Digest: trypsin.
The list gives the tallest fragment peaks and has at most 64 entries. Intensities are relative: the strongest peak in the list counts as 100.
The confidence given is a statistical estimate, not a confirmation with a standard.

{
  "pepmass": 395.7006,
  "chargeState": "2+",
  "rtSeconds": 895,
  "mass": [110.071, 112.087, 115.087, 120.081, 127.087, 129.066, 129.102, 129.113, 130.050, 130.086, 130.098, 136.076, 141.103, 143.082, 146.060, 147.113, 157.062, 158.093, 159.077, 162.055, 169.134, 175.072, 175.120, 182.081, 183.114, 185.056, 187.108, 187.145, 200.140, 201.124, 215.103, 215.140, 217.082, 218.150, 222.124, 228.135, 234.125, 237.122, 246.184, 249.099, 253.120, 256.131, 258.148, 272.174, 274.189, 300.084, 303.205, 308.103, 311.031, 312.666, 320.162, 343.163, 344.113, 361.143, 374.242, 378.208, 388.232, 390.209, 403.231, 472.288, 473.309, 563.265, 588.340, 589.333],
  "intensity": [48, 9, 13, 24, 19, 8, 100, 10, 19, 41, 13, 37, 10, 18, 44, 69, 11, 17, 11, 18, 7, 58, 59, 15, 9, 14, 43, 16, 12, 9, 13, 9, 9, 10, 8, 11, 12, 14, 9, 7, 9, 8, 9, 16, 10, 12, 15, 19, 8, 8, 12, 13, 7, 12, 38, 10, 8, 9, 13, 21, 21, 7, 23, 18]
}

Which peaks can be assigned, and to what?
129.102 y_1-H2O+; 130.086 y_1-NH3+; 147.113 y_1+; 175.072 a_2+; 185.056 b_2-H2O+; 228.135 internal VAG; 246.184 y_2+; 300.084 b_3-H2O+; 303.205 y_3+; 343.163 internal DVAG; 374.242 y_4+; 473.309 y_5+; 588.340 y_6+

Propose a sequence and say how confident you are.
  DSDVAGVK [0.99]

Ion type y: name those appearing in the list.
y1, y2, y3, y4, y5 and y6.

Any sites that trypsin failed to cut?
It has none.

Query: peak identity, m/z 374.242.
You are looking at y_4+ at m/z 374.242, which corresponds to the last 4 residues (AGVK), charge 1+.